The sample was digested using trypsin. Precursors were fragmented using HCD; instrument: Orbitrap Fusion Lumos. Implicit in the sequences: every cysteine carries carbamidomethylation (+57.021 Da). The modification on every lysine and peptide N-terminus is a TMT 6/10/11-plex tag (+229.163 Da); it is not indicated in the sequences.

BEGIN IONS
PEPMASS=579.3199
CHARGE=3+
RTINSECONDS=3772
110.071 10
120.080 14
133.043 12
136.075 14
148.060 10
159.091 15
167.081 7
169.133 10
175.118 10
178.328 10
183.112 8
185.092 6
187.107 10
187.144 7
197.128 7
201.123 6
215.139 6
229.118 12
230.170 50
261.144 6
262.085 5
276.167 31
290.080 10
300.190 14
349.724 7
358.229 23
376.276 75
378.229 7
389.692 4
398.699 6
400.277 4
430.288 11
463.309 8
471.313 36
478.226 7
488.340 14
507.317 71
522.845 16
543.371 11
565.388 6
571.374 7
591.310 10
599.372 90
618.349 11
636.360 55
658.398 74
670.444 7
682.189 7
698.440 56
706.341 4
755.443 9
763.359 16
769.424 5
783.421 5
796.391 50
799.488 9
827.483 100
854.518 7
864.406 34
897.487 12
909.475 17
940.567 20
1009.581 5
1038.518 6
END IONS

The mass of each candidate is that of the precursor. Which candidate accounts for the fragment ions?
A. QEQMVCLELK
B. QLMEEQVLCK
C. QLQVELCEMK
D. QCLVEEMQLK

C. Matched b and y ions: 2 for A, 3 for B, 13 for C and 2 for D.

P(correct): 99%
Fragment ions:
* 133.043 = imm(C(cam))
* 201.123 = int(VE-CO)
* 229.118 = int(VE)
* 230.170 = tag ion
* 262.085 = int(CE-CO)
* 290.080 = int(CE)
* 358.229 = b(1)
* 376.276 = y(1)
* 389.692 = y(4)-H2O(2+)
* 398.699 = y(4)(2+)
* 471.313 = b(2)
* 507.317 = y(2)
* 571.374 = a(3)
* 599.372 = b(3)
* 618.349 = y(3)-H2O
* 636.360 = y(3)
* 670.444 = a(4)
* 698.440 = b(4)
* 796.391 = y(4)
* 799.488 = a(5)
* 827.483 = b(5)
* 909.475 = y(5)
* 940.567 = b(6)
* 1038.518 = y(6)